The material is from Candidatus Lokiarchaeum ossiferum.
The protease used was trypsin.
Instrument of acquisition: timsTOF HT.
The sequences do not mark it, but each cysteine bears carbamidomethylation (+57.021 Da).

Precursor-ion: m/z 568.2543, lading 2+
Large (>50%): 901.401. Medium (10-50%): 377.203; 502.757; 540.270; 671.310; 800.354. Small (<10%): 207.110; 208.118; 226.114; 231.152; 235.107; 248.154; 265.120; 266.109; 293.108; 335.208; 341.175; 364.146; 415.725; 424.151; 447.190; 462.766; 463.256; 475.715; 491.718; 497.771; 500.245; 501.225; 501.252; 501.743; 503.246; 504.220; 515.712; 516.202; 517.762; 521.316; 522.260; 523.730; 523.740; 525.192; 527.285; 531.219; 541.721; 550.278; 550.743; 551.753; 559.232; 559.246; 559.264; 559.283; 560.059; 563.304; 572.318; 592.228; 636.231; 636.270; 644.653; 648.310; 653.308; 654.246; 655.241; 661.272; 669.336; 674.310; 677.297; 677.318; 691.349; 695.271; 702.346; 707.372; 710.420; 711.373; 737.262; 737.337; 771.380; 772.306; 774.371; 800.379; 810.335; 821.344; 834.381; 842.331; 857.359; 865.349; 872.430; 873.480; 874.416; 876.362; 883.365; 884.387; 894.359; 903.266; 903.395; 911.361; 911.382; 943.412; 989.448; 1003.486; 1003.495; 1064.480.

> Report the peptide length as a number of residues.
The peptide is 9 residues long.

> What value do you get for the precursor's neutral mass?
With 1.00728 as the proton mass, (m/z − 1.00728) × 2 = 1134.494 Da.

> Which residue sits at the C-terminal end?
K (lysine).

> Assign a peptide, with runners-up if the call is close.
AYTEMYETK (0.99)

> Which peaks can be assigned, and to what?
a(2) 207.11; b(2) 235.11; y(3) 377.20; b(4)-H2O 447.19; y(4)-H2O 522.26; y(8)-H2O²⁺ 523.73; y(4) 540.27; precursor-H2O²⁺ 559.25; y(5)-H2O 653.31; y(5) 671.31; y(6) 800.35; y(7) 901.40

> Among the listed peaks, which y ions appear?
y3, y4, y5, y6 and y7.

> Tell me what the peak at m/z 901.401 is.
At m/z 901.401: y(7), corresponding to the last 7 residues (TEMYETK), charge 1+.